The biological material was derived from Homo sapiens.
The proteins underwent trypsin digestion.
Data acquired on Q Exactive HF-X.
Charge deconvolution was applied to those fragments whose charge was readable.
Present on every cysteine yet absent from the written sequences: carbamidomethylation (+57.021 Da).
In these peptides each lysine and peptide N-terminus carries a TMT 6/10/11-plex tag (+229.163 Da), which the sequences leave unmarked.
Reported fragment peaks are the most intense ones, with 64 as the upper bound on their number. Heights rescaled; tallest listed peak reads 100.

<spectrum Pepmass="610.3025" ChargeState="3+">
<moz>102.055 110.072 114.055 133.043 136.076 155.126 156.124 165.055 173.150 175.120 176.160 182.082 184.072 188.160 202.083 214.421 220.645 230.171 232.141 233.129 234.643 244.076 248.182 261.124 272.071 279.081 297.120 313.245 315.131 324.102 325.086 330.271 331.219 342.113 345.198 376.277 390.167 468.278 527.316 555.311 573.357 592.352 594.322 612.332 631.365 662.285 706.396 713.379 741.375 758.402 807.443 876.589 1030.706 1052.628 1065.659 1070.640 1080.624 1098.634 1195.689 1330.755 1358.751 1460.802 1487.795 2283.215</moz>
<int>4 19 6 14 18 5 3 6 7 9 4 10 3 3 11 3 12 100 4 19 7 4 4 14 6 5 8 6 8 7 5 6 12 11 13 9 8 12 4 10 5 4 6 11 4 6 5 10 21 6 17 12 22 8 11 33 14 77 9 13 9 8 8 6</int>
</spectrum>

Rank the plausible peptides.
THSGEKPYECY
Confidence in the match: 99%

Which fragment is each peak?
mz,ion
102.055,immonium E
110.072,immonium H
133.043,immonium C(cam)
136.076,immonium Y
182.082,y1
230.171,cleaved tag
234.643,b2++
324.102,y2-H2O
331.219,b1
342.113,y2
390.167,internal PYE
468.278,b2
527.316,a3
555.311,b3
594.322,b4-H2O
612.332,b4
631.365,internal SGEK
713.379,a5
741.375,b5
1070.640,a6
1080.624,b6-H2O
1098.634,b6
1195.689,b7
1330.755,a8
1358.751,b8
1487.795,b9

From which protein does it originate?
Transcriptional repressor CTCF (CTCF, P49711), residues 400 to 410.

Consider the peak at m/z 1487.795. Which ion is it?
The annotation at m/z 1487.795 is b9, which stands for the first 9 residues (THSGEKPYE), charge 1+.

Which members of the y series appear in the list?
y1 and y2.

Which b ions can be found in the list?
b1, b2, b3, b4, b5, b6, b7, b8 and b9.